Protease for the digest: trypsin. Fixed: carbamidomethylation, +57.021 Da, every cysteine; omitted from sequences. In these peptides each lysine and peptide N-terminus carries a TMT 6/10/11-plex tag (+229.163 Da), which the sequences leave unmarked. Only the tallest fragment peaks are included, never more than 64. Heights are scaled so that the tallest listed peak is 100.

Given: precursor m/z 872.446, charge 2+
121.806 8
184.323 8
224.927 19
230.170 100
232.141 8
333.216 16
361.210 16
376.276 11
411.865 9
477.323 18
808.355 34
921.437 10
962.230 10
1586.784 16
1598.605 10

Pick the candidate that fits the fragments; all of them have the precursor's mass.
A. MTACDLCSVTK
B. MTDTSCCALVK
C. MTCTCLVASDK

MTACDLCSVTK, candidate A. Matching b and y ions: 5 for A, 2 for B and 2 for C.

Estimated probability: 99%
Peaks accounted for: whole tag (230.170); a1 (333.216); b1 (361.210); y1 (376.276); y2 (477.323); b5 (808.355); b6 (921.437)